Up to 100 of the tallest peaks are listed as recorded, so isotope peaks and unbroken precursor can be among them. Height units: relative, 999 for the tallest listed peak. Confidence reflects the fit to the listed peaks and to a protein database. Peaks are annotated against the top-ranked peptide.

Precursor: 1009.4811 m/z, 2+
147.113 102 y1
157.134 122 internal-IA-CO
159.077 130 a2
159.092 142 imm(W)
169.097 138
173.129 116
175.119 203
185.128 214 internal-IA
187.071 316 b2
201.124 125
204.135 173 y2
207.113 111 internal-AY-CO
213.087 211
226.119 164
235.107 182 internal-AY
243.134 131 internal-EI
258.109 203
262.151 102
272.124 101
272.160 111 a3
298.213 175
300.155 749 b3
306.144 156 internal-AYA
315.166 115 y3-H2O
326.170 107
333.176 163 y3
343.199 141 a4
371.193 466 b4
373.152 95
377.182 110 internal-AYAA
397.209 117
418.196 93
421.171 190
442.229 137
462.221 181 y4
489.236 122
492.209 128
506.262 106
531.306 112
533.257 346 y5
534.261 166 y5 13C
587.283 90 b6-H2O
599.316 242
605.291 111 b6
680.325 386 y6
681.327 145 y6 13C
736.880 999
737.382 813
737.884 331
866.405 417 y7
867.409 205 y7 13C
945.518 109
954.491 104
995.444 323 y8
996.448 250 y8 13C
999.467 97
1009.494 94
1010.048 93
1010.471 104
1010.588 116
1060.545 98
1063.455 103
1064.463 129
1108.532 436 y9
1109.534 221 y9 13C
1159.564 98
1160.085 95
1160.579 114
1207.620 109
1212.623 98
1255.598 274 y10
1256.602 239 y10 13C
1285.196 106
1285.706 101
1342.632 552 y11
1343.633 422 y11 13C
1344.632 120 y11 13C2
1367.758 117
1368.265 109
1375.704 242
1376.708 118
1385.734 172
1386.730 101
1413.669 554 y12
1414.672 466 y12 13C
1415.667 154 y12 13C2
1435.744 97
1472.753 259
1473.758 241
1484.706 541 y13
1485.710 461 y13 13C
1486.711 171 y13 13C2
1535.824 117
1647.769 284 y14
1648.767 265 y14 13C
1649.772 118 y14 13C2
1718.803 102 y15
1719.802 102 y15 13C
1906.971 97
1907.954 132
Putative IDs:
#1 GEIAYAASFIEWFAEEGK (secure)
Formula: C95H132N20O29
Calculated monoisotopic mass: 2016.9469 Da
Share of listed intensity explained: 57%
Backbone bonds with an ion: 16 of 17
Protein: NADP-dependent succinate-semialdehyde dehydrogenase I (gabD3, Q0K100)
Taxon: Cupriavidus necator

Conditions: This sample is of Cupriavidus necator H16 origin. Conditions of this sample: strain: H16 (DSM 428); genome: GCA_000009285.2; material: whole cells; setting: chemostat steady state; medium: minimal medium, ammonium limitation (fructose carbon source); dilution rate: 0.25 per hour. The digesting enzyme was trypsin. For these measurements the instrument was Q Exactive HF and fragmentation was done by HCD.